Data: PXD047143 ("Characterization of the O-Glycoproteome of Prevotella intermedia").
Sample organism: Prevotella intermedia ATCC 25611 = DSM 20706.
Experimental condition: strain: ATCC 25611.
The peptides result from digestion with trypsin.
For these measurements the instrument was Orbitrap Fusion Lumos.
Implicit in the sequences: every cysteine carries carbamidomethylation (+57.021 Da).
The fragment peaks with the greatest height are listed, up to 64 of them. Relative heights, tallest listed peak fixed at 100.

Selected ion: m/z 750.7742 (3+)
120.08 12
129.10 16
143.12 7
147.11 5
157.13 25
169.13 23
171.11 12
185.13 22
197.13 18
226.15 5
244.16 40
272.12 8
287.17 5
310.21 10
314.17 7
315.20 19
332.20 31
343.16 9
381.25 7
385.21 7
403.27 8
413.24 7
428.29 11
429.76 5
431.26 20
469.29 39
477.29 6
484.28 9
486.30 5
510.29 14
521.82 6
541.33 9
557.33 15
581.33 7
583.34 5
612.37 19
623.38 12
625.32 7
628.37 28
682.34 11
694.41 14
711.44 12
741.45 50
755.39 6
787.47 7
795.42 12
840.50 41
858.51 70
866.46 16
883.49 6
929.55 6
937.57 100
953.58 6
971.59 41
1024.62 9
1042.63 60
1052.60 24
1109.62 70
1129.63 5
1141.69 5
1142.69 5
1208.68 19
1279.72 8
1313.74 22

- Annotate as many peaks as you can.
  147.11 y1 | 244.16 y2 | 315.20 y3 | 428.29 y4 | 557.33 y5 | 628.37 y6 | 741.45 y7 | 937.57 y9 | 469.29 y9++ | 1052.60 y10 | 1109.62 y11 | 1208.68 y12 | 1279.72 y13 | 185.13 b2 | 332.20 b3 | 431.26 b4 | 858.51 b8 | 429.76 b8++ | 971.59 b9 | 486.30 b9++ | 1042.63 b10 | 521.82 b10++ | 1141.69 b11 | 1313.74 b13 | 129.10 y1-H2O | 226.15 y2-H2O | 840.50 b8-H2O | 953.58 b9-H2O | 477.29 b9-H2O++ | 1024.62 b10-H2O | 157.13 a2 | 403.27 a4 | 143.12 internal AV-CO | 169.13 internal PV-CO | 171.11 internal AV | 197.13 internal PV | 272.12 internal VGD | 310.21 internal PVL | 314.17 internal LAE | 343.16 internal AVGD | 381.25 internal PVLA | 385.21 internal AEIA | 413.24 internal PTTI | 484.28 internal PTTIA | 510.29 internal PVLAE | 583.34 internal PTTIAV | 623.38 internal PVLAEI | 120.08 immonium F | 1142.69 b11 isotope

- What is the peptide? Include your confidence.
  1) ALFVKPTTIAVGDPVLAEIAPK [99%]